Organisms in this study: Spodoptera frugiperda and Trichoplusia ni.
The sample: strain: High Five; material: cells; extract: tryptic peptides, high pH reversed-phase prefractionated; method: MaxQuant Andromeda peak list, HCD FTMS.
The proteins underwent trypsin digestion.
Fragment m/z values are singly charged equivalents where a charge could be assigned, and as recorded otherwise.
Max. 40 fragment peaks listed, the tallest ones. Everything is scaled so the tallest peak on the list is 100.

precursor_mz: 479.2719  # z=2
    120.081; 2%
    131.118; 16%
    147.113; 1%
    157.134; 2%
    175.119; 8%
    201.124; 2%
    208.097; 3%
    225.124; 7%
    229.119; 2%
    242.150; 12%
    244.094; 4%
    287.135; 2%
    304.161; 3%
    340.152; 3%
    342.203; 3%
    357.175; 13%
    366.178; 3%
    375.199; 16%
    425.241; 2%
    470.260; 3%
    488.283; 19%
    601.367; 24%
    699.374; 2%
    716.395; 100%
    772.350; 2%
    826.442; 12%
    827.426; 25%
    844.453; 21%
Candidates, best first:
* LQDLLAER (confident)
Formula: C41H72N12O14
Monoisotopic mass: 956.5291 Da
Mass error: +0.2 ppm
Explained intensity: 91%
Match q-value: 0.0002
Neutral mass: 956.529 Da
Order not shown by the fragments: none
What each peak is: 175.119 y1, 201.124 internal DL-CO, 225.124 b2-NH3, 229.119 internal DL, 242.150 b2, 244.094 internal QD, 287.135 y2-NH3, 304.161 y2, 340.152 b3-NH3, 342.203 internal DLL, 357.175 b3, 375.199 y3, 470.260 b4, 488.283 y4, 601.367 y5, 699.374 y6-NH3, 716.395 y6, 826.442 y7-H2O, 827.426 y7-NH3, 844.453 y7